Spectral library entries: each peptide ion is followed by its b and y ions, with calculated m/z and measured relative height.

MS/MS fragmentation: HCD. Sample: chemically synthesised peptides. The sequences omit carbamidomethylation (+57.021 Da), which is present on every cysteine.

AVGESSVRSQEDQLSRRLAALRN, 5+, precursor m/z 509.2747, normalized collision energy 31
433.2652 | 999 "y11^3"
171.1128 | 684 "b2"
471.6075 | 266 "y12^3"
586.3186 | 131 "y15^3"
729.3965 | 122 "y19^3"
133.0608 | 80 "y1"
228.1343 | 72 "b3"
791.4178 | 43 "y21^3"
657.4042 | 38 "y6"
671.3751 | 32 "y17^3"
544.3202 | 32 "y5"
557.3079 | 32 "y14^3"
700.3858 | 26 "y18^3"
786.4105 | 23 "b8"
473.2831 | 23 "y4"
514.6218 | 19 "y13^3"
772.4106 | 19 "y20^3"
390.5790 | 19 "y10^3"
649.3942 | 18 "y11^2"
407.2563 | 16 "y7^2"
357.1768 | 15 "b4"
402.2459 | 13 "y3"

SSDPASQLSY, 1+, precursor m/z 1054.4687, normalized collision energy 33
673.2787 | 999 "b7"
786.3629 | 763 "b8"
545.2202 | 691 "b6"
458.1881 | 679 "b5"
765.3777 | 465 "y7"
269.1132 | 391 "y2"
290.0983 | 388 "b3"
387.1510 | 375 "b4"
382.1973 | 171 "y3"
182.0812 | 128 "y1"
873.3948 | 119 "b9"
510.2558 | 78 "y4"
597.2878 | 44 "y5"
175.0713 | 40 "b2"

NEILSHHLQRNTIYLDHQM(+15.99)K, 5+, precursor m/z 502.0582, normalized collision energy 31
604.9773 | 999 "y14^3"
280.1365 | 871 "y4^2"
244.0928 | 773 "b2"
559.2657 | 706 "y4"
679.6743 | 669 "y16^3"
674.2927 | 556 "y5"
294.1482 | 422 "y2"
650.6636 | 375 "y15^3"
147.1128 | 352 "y1"
950.4400 | 318 "y7"
717.3690 | 303 "y17^3"
906.9623 | 294 "y14^2"
475.7237 | 282 "y7^2"
787.3767 | 270 "y6"
787.3903 | 270 "b19^3"
838.4329 | 218 "y13^2"
357.1768 | 198 "b3"
422.2068 | 184 "y3"
521.5963 | 135 "y12^3"
337.6500 | 123 "y5^2"
472.7511 | 113 "b8^2"
394.1920 | 60 "y6^2"
781.8908 | 56 "y12^2"
532.2657 | 48 "y8^2"
416.2090 | 30 "b7^2"

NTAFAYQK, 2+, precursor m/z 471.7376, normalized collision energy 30
147.1128 | 999 "y1"
656.3402 | 719 "y5"
216.0979 | 666 "b2"
727.3774 | 604 "y6"
509.2718 | 508 "y4"
438.2347 | 309 "y3"
275.1714 | 248 "y2"
828.4250 | 151 "y7"
414.7162 | 122 "y7^2"
287.1350 | 90 "b3"

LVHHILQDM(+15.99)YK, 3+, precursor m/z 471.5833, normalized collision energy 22
600.7952 | 999 "y9^2"
650.3293 | 227 "y10^2"
700.2971 | 210 "y5"
357.2265 | 148 "b6^2"
213.1598 | 123 "b2"
600.3616 | 121 "b5"
532.2657 | 103 "y8^2"
487.2776 | 100 "b4"
572.2385 | 88 "y4"
813.3811 | 65 "y6"
300.6844 | 60 "b5^2"
421.2558 | 59 "b7^2"
407.1942 | 48 "y6^2"
478.7693 | 40 "b8^2"
926.4652 | 37 "y7"
457.2115 | 32 "y3"
713.4457 | 27 "b6"
552.2869 | 24 "b9^2"
350.2187 | 22 "b3"
147.1128 | 20 "y1"
1063.5240 | 20 "y8"
350.6522 | 15 "y5^2"
310.1761 | 11 "y2"
244.1424 | 8 "b4^2"
633.8186 | 8 "b10^2"
286.6229 | 2 "y4^2"

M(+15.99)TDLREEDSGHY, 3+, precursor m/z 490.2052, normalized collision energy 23
610.7626 | 999 "y10^2"
553.2491 | 591 "y9^2"
661.2864 | 395 "y11^2"
463.1936 | 331 "y4"
496.7070 | 200 "y8^2"
578.2205 | 166 "y5"
249.0903 | 136 "b2"
182.0812 | 108 "y1"
644.2672 | 69 "b11^2"
364.1173 | 49 "b3"
376.1616 | 45 "y3"
446.1975 | 40 "b7^2"
503.7109 | 29 "b8^2"
289.6139 | 25 "y5^2"
319.1401 | 25 "y2"
575.7377 | 22 "b10^2"
707.2631 | 20 "y6"
232.1004 | 18 "y4^2"
381.6762 | 17 "b6^2"
836.3057 | 14 "y7"
317.1549 | 13 "b5^2"
1150.4681 | 8 "b10"
477.2014 | 8 "b4"
762.3451 | 5 "b6"
354.1352 | 5 "y6^2"